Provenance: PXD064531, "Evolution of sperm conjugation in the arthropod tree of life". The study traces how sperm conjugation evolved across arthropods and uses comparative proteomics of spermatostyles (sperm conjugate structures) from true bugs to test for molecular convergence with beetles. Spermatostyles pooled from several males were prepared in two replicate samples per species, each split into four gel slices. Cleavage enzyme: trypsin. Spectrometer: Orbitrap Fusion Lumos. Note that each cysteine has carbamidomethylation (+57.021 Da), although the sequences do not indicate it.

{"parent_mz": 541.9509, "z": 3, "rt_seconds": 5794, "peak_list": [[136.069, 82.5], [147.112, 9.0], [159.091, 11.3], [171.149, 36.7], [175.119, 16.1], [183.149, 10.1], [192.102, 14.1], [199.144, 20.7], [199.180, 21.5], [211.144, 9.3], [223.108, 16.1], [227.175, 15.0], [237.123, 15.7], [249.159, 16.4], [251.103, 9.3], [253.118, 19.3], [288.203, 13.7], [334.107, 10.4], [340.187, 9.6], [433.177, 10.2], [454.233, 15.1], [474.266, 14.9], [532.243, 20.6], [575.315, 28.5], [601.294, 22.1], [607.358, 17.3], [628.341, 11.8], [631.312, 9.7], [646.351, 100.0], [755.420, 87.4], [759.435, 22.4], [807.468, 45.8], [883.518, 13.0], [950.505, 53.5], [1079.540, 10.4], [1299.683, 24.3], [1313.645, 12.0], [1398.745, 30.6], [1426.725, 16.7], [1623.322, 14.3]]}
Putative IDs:
1) YTPLENFIATGEIR: 0.90
Mods: none | Calculated mass: 1622.8304 Da | Precursor mass error: +0.3 ppm | Matched intensity: 29% | Bond coverage: 6 of 13
Peak labels: 175.119 (y_1), 288.203 (y_2), 474.266 (y_4), 575.315 (y_5), 646.351 (y_6), 759.435 (y_7), 628.341 (y_6-H2O), 237.123 (a_2), 340.187 (internal-PLE), 454.233 (internal-PLEN), 601.294 (internal-PLENF)